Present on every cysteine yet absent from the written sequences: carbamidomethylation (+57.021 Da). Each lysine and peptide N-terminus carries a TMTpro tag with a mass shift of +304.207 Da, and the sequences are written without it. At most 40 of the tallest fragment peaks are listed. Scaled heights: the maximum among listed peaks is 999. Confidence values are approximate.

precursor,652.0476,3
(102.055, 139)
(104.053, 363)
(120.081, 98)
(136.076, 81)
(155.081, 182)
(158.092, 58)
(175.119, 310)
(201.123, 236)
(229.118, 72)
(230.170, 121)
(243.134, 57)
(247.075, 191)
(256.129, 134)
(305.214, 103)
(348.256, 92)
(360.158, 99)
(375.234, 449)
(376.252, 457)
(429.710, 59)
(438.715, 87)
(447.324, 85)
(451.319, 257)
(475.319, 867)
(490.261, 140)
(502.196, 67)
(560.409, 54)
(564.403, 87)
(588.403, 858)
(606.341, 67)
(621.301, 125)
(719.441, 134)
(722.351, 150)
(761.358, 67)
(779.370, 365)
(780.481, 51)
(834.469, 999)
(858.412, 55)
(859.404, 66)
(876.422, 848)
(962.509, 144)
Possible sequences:
1) DVSLDAGVLSELK, 99%
Mods: only the fixed ones; Molecular formula: C74[13C]14H150N16[15N]4O28; Calculated monoisotopic mass: 1953.1280 Da; Error: -3.6 ppm; Intensity explained: 10%; Bonds covered: 5 of 12; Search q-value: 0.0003; Measured neutral mass: 1953.121 Da; Stretches of unproven order: D1-S3, L4-G7, V8-L9, S10-E11
Explained peaks: 451.319: y1, 564.403: y2, 780.481: y4, 606.341: b3, 962.509: b7, 102.055: Imm-E, 305.214: cleaved tag
Probable second peptide in the scan: AVLMDLEPGTMDSLR, 3+, precursor 651.34. Ions: 175.119: y1, 375.234: y3, 475.319: b2, 490.261: y4, 588.403: b3, 621.301: y5, 719.441: b4, 722.351: y6, 779.370: y7, 834.469: b5, 876.422: y8

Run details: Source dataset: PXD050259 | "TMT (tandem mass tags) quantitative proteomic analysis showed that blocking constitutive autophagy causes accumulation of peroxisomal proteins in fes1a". Species of origin: Arabidopsis thaliana. Recorded for this sample: material: seedlings; medium: MS solid medium. Protease used: trypsin. These are HCD spectra acquired on Q Exactive HF.